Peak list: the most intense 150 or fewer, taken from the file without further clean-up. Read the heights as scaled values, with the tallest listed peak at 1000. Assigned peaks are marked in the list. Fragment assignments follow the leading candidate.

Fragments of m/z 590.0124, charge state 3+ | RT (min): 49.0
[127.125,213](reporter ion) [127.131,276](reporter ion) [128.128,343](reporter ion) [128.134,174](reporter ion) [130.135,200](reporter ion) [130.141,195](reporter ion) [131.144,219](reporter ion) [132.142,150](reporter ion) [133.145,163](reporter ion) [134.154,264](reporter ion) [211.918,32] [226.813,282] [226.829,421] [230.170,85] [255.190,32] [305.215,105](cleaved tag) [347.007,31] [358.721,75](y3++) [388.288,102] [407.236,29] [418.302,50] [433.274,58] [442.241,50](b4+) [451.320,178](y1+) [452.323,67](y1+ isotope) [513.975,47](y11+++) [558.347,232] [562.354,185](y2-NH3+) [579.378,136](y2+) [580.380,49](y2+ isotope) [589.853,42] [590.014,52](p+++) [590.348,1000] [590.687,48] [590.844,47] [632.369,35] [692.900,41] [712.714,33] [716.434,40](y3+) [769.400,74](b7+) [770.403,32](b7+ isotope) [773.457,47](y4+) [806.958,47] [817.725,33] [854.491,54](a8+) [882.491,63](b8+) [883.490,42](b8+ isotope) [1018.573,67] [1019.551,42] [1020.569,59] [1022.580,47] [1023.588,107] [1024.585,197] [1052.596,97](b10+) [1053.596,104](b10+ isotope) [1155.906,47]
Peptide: LDGRPVMIIGHQK[+304.2071] (high)
PTMs: a TMTpro tag on K13
Formula: C72[13C]7H135N21[15N]2O20S
Theoretical neutral mass: 1767.0150 Da
Error: +0.2 ppm
Intensity explained: 53%
Bonds covered: 8 of 12
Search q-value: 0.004
Stretches of unproven order: L1-D2, G3-R4, P5-M7

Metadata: The proteins had been digested by trypsin. The mass spectrometer was Orbitrap Fusion Lumos.